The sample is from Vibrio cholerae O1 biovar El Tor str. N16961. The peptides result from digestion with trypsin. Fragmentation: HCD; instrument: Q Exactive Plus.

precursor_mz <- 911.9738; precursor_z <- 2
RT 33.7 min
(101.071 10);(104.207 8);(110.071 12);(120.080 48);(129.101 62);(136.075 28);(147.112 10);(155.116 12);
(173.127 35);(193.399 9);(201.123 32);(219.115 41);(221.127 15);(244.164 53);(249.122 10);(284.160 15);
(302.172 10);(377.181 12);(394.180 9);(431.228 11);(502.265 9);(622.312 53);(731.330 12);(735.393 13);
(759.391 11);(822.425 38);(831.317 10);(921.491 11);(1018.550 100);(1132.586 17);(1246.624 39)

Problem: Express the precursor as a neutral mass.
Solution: 1821.933 Da, where the mass equals 2 times (m/z − 1.00728).

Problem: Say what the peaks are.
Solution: 147.112 -> y(1)+, 244.164 -> y(2)+, 622.312 -> y(6)+, 735.393 -> y(7)+, 822.425 -> y(8)+, 921.491 -> y(9)+, 1018.550 -> y(10)+, 1132.586 -> y(11)+, 1246.624 -> y(12)+, 201.123 -> b(2)+, 302.172 -> b(3)+, 129.101 -> y(1)-H2O+, 284.160 -> b(3)-H2O+, 431.228 -> b(4)-H2O+, 173.127 -> a(2)+, 221.127 -> int. TF-CO, 249.122 -> int. TF, 377.181 -> int. TFQ, 101.071 -> imm Q, 120.080 -> imm F

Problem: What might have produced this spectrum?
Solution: TVTFQNNPVSISGSFPK
How sure: 99%
Alternatives: none close